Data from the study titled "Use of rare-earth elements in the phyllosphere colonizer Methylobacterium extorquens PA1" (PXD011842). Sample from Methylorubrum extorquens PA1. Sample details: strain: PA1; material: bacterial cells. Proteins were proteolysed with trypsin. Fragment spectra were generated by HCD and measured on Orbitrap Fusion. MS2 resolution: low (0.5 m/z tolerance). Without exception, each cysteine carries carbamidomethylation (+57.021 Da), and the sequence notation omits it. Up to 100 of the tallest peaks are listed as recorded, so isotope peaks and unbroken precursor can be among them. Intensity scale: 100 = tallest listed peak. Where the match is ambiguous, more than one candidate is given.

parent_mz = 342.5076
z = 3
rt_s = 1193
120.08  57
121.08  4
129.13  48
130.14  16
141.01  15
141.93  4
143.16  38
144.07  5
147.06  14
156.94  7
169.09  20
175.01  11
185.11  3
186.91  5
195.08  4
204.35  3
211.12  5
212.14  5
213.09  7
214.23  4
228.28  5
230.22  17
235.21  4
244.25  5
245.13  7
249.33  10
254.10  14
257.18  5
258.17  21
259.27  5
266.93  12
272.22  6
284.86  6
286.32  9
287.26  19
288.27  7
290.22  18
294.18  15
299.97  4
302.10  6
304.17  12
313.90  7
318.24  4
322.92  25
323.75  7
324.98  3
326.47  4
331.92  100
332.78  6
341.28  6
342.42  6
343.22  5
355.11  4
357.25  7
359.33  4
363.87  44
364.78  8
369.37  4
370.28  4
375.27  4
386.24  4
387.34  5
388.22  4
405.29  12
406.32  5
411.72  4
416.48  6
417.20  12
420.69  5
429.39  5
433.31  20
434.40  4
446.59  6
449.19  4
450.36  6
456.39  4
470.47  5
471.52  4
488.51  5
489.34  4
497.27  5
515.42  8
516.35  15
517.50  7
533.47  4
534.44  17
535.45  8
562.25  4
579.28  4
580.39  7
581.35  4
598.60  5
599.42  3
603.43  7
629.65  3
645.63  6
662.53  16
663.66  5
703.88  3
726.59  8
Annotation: y1 147.06; y2 294.18; y4 579.28; y4(2+) 290.22; y5(2+) 363.87; y1-H2O 129.13; b2-H2O 169.09; Imm-F 120.08
Potential peptides:
  EGIFREM[Oxidation]K (0.99)
Monoisotopic mass: 1024.5012 Da | Error: -0.2 ppm | Intensity explained: 22% | Bond coverage: 4 of 7 | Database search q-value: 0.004